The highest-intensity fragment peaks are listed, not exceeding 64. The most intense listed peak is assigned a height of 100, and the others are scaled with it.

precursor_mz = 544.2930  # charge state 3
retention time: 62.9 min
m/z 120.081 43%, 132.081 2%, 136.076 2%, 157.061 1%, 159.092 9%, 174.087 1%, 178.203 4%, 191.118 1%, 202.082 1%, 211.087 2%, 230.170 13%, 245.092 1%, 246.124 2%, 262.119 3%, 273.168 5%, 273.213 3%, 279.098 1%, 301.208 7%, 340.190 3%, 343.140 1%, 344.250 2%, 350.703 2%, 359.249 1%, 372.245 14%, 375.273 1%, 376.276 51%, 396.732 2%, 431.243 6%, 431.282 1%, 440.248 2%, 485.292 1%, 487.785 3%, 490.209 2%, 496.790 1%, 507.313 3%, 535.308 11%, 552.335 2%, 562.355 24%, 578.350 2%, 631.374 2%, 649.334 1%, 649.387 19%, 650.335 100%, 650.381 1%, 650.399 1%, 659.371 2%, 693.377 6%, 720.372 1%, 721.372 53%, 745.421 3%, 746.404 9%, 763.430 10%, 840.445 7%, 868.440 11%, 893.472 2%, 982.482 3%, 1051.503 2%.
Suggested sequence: [TMT6plex]-AAYDAFNSWK[TMT6plex]
Est. probability: 99%
Modifications: a TMT 6/10/11-plex tag on the N-terminus and a TMT 6/10/11-plex tag on K10; Elemental formula: C71[13C]8H113N15[15N]2O20; Theoretical neutral mass: 1629.8557 Da; Precursor error: +0.9 ppm; Intensity explained: 89%; Backbone bonds with an ion: 9 of 9; Organism: Mus musculus; Order taken from the database: none
What each peak is: {"imm F": 120.081, "imm Y": 136.076, "imm W": 159.092, "internal NS-CO": 174.087, "internal NS": 202.082, "tag ion": 230.170, "internal FN": 262.119, "y2-NH3++": 273.168, "a1": 273.213, "internal YD": 279.098, "b1": 301.208, "a2": 344.250, "y1-NH3": 359.249, "b2": 372.245, "y1": 376.276, "a3": 507.313, "b3": 535.308, "y2": 562.355, "y3-H2O": 631.374, "y3": 649.387, "b4": 650.335, "a5": 693.377, "b5": 721.372, "y4-H2O": 745.421, "y4-NH3": 746.404, "y4": 763.430, "a6": 840.445, "b6": 868.440, "y5-NH3": 893.472, "b7": 982.482, "b8-H2O": 1051.503}

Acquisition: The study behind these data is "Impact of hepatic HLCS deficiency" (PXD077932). Source organism: Mus musculus. Sample details: run type: fraction series; material: liver; genotype: Hlcs floxed; time: 24 h fasted; tmt mix: eGFP-injected control and iCre-injected Hlcs liver knockout; fraction: 10. Proteolysis was carried out with trypsin. Instrument: Orbitrap Fusion Lumos; fragmentation: HCD.